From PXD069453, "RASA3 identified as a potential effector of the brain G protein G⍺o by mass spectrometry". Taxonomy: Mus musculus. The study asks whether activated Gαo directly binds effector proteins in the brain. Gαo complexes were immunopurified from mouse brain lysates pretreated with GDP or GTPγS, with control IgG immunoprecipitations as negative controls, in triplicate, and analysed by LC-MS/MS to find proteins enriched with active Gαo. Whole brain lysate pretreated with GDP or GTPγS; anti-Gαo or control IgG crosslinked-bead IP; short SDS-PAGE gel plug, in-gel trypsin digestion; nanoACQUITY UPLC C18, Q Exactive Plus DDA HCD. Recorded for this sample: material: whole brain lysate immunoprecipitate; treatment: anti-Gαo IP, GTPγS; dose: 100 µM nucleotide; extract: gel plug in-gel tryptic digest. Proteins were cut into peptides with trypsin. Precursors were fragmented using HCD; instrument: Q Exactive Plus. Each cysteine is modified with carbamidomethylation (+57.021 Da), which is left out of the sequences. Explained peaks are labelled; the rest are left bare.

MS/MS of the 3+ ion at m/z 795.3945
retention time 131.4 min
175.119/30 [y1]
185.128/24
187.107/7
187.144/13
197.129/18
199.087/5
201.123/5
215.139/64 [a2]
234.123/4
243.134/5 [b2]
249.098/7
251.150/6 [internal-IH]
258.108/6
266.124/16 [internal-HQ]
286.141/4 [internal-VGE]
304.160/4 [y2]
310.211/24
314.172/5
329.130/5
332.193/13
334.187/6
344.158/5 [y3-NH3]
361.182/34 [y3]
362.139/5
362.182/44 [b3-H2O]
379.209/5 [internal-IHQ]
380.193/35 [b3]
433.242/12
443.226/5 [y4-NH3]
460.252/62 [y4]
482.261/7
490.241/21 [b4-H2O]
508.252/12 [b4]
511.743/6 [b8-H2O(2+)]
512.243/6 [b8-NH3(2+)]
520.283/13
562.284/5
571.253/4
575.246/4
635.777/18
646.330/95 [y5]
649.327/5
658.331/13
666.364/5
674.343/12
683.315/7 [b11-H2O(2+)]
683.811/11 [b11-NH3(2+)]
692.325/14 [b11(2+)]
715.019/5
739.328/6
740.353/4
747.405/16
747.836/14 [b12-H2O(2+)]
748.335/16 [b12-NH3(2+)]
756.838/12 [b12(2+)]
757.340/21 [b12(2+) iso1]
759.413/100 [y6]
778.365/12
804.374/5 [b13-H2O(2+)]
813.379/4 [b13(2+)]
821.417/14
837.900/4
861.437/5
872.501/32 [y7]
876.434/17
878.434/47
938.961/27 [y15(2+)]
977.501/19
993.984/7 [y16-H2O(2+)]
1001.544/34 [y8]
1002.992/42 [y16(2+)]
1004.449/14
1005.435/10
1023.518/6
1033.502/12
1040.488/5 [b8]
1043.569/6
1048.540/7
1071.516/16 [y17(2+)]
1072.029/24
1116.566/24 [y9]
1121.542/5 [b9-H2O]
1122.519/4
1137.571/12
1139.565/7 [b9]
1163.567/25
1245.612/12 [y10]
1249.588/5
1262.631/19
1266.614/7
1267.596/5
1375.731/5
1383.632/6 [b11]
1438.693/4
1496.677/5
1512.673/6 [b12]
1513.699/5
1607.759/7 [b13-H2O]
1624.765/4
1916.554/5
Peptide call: EIHQFNRDVEDEILWVGER, 99%
Molecular formula: C105H158N30O34
Mass error: +2.5 ppm
Backbone bonds with an ion: 14 of 18
Protein match: Spectrin beta chain, non-erythrocytic 1 (Sptbn1, Q62261)
Position in protein: 1486-1504
Order not fixed by the main ion series: E1-I2, F5-D8